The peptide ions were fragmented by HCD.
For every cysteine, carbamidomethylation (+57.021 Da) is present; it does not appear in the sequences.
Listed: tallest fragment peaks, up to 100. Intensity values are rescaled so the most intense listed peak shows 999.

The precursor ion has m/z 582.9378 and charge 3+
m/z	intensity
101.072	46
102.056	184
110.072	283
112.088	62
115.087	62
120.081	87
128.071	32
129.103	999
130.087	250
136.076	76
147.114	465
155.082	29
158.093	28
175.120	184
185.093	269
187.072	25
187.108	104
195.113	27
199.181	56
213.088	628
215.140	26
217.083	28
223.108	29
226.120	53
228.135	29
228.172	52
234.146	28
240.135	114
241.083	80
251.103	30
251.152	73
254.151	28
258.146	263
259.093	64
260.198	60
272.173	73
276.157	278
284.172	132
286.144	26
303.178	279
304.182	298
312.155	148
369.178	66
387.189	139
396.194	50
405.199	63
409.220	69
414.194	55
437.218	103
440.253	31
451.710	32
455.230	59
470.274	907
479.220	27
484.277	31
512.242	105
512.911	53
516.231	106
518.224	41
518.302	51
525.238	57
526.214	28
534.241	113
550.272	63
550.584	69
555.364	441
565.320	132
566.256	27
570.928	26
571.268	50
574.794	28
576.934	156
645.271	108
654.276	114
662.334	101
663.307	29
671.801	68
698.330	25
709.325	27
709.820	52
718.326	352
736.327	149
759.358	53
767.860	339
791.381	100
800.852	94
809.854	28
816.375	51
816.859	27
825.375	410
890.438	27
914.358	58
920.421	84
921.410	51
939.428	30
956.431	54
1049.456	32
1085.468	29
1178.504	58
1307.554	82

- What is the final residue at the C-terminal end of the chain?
  That is lysine (K).

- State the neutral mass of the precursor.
  In daltons, 1745.792, from (m/z − 1.00728) × 3.

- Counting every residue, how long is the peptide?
  The peptide has 14 residues.

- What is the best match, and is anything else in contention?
  PDVKEEEEEKEEEK (near certain)

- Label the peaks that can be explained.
  147.114: y1, 276.157: y2, 405.199: y3, 534.241: y4, 662.334: y5, 791.381: y6, 396.194: y6++, 920.421: y7, 1049.456: y8, 525.238: y8++, 1178.504: y9, 1307.554: y10, 654.276: y10++, 718.326: y11++, 479.220: y11+++, 767.860: y12++, 512.242: y12+++, 825.375: y13++, 550.584: y13+++, 213.088: b2, 312.155: b3, 440.253: b4, 698.330: b6, 414.194: b7++, 956.431: b8, 1085.468: b9, 671.801: b11++, 736.327: b12++, 800.852: b13++, 129.103: y1-H2O, 130.087: y1-NH3, 258.146: y2-H2O, 387.189: y3-H2O, 516.231: y4-H2O, 451.710: y7-H2O++, 645.271: y10-H2O++, 709.325: y11-H2O++, 709.820: y11-NH3++, 759.358: y12-NH3++, 816.375: y13-H2O++, 816.859: y13-NH3++, 185.093: a2, 576.934: precursor-H2O+++, 228.172: int. VK, 241.083: int. EE-H2O, 259.093: int. EE, 102.056: imm(E)